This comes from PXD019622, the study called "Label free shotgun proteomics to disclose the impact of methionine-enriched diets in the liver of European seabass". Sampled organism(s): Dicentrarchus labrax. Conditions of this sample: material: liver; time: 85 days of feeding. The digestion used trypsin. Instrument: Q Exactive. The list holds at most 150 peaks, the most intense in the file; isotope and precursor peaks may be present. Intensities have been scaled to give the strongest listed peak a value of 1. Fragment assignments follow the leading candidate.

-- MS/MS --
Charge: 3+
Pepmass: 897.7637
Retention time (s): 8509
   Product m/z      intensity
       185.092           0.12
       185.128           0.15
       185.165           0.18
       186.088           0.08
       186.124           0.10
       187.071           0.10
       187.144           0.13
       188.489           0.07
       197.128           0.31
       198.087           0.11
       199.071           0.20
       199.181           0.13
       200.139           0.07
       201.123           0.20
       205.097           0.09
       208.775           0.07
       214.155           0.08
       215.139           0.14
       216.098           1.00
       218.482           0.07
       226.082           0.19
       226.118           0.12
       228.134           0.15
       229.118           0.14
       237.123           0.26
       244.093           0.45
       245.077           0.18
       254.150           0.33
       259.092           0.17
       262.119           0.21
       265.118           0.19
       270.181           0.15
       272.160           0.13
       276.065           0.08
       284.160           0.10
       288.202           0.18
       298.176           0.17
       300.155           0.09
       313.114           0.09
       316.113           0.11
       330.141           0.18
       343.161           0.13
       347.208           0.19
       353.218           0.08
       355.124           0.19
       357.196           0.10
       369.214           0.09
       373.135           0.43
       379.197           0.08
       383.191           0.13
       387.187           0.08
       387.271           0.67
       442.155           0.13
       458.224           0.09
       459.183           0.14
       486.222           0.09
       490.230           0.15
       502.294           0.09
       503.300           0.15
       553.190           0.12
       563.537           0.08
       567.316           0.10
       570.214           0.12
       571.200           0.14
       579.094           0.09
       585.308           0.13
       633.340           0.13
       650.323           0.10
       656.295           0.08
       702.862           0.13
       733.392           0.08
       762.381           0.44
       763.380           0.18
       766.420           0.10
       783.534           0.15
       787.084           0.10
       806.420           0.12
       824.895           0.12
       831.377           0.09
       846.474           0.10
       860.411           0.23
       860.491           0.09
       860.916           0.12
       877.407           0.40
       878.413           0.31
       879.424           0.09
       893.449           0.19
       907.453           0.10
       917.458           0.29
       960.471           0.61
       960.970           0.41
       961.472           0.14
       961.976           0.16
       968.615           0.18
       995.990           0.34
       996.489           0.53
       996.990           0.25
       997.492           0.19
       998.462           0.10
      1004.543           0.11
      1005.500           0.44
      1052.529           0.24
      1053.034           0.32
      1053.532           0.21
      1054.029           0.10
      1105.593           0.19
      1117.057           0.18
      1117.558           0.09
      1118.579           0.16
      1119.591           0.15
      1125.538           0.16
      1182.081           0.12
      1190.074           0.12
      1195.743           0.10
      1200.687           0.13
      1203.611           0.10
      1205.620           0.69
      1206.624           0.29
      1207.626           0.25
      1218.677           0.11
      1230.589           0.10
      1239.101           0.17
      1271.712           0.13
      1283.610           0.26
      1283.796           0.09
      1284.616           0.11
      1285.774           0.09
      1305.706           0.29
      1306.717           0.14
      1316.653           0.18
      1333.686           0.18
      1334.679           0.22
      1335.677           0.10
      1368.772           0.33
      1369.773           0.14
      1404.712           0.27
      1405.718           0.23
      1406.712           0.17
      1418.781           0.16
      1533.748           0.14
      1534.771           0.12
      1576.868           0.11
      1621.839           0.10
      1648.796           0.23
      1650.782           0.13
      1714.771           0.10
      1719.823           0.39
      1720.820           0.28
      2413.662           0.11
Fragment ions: 185.13: LA internal, 187.07: AD internal, 198.09: b2-H2O, 199.07: b2-NH3, 201.12: SL internal, 216.10: b2, 226.08: NE-H2O internal, 244.09: NE internal, 245.08: DE internal, 254.15: LAS-H2O internal, 259.09: EE internal, 272.16: LAS internal, 288.20: y2, 300.16: LAD internal, 313.11: b3-NH3, 316.11: ADE internal, 330.14: b3, 355.12: NEE-H2O internal, 373.14: NEE internal, 387.19: SLAD internal, 387.27: y3, 442.16: b4-NH3, 459.18: b4, 486.22: NEEL internal, 502.29: y4, 570.21: b5-H2O, 571.20: b5-NH3, 633.34: y5, 702.86: y12^2, 762.38: y6, 763.38: y6+i, 824.90: y14^2, 860.41: y15^2, 860.92: y15^2+i, 877.41: y7, 878.41: y7+i, 879.42: y7+2i, 960.47: y17^2, 960.97: y17^2+i, 961.47: y17^2+2i, 961.98: y17^2+3i, 995.99: y18^2, 996.49: y18^2+i, 996.99: y18^2+2i, 997.49: y18^2+3i, 1005.50: y8, 1052.53: y19^2, 1053.03: y19^2+i, 1053.53: y19^2+2i, 1054.03: y19^2+3i, 1117.06: y20^2, 1117.56: y20^2+i, 1118.58: y9, 1119.59: y9+i, 1205.62: y10, 1206.62: y10+i, 1207.63: y10+2i, 1316.65: y11-NH3, 1333.69: y11, 1334.68: y11+i, 1335.68: y11+2i, 1404.71: y12, 1405.72: y12+i, 1406.71: y12+2i, 1533.75: y13, 1648.80: y14, 1719.82: y15, 1720.82: y15+i
Possible sequences:
#1 SQNEELASLADEAQSLKDEMDVLR	0.99
PTMs: none; Calculated mass: 2690.2705 Da; Error: -0.5 ppm; Intensity explained: 60%; Bonds covered: 20 of 23; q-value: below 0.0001; Source protein: Protein Hook homolog 3 (hook3, A0A8C4EG46); Location: 305-328; Residues the ladder does not order: S1-Q2, S8-L9, L23-R24
Likely also present: VAVLGASGGIGQPLSLLLK/2 at m/z 897.05, with 270.18: b3, 783.53: y7, 968.62: y9, 1195.74: y12